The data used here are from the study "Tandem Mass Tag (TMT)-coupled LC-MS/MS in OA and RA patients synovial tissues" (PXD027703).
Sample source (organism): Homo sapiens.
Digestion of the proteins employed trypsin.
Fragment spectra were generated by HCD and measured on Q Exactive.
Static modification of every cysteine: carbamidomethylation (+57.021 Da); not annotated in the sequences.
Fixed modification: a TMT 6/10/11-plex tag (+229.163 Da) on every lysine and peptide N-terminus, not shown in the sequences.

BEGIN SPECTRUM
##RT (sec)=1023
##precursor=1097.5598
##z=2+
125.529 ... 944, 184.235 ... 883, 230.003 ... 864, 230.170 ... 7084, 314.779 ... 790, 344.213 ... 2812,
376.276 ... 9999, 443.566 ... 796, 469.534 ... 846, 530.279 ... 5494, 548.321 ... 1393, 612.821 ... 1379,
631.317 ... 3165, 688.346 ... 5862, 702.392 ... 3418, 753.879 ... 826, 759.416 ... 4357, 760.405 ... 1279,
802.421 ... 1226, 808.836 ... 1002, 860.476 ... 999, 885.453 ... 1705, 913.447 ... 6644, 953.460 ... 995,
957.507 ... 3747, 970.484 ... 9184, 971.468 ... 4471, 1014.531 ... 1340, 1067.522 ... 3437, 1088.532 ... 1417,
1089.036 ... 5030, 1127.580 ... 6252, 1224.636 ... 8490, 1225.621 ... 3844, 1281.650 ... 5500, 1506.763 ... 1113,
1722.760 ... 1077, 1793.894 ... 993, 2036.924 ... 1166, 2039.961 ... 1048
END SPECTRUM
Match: NGETGPQGPP[Oxidation]GPTGPGGDK [90%]
Modified residues: oxidation on P10
Monoisotopic mass: 2193.1068 Da
Mass error: -0.8 ppm
Intensity explained: 84%
Bond coverage: 15 of 18
Taxon: Homo sapiens
Residues the ladder does not order: P6-Q7, P15-G16, G17-D18
Annotated peaks: 376.28 [y1+]; 548.32 [y3+]; 702.39 [y5+]; 759.42 [y6+]; 860.48 [y7+]; 957.51 [y8+]; 1014.53 [y9+]; 1127.58 [y10+]; 1224.64 [y11+]; 612.82 [y11++]; 1281.65 [y12+]; 1506.76 [y14+]; 753.88 [y14++]; 1793.89 [y17+]; 344.21 [b1+]; 530.28 [b3+]; 631.32 [b4+]; 688.35 [b5+]; 913.45 [b7+]; 970.48 [b8+]; 1067.52 [b9+]; 953.46 [b8-NH3+]; 885.45 [a7+]; 1088.53 [p-H2O++]; 1089.04 [p-NH3++]; 230.17 [intact tag]